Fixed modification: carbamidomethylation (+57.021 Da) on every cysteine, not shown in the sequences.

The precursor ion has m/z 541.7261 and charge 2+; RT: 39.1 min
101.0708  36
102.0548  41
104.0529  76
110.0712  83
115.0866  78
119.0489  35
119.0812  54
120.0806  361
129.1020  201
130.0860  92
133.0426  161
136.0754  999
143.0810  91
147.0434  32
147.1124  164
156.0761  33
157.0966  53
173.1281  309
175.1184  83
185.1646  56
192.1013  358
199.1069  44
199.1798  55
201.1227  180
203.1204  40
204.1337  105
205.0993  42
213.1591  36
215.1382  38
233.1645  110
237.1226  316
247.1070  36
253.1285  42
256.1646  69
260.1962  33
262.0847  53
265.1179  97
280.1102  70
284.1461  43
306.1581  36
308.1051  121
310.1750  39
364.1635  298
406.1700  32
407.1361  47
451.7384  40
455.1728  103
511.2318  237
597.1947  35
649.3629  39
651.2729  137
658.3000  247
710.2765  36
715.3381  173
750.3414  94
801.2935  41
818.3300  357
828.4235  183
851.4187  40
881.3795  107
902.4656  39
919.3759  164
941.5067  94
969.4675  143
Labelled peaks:
ion	m/z
y1	147.1124
y2	204.1337
y3	364.1635
y4	511.2318
y5	658.3000
y6	818.3300
y7	919.3759
b2	265.1179
y1-H2O	129.1020
y1-NH3	130.0860
b2-H2O	247.1070
b3-H2O	407.1361
a2	237.1226
TC internal	262.0847
CF-CO internal	280.1102
CF internal	308.1051
CFF internal	455.1728
imm. F	120.0806
imm. C(cam)	133.0426
imm. Y	136.0754
Suggested sequence: YTCFFCGK
Chance of being right: 99%
Formula: C49H67N11O13S2 | Source protein: 60S ribosomal protein L37a-like (LOC116303315, A0A6P8IR03) | Location: 37-44

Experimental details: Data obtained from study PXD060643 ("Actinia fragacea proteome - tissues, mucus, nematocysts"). This sample is of Actinia fragacea origin. Sample conditions: material: nematocysts; extract: SDT buffer protein extract, trypsin digest. Enzymatic digestion was performed using trypsin. Instrument: Q Exactive HF.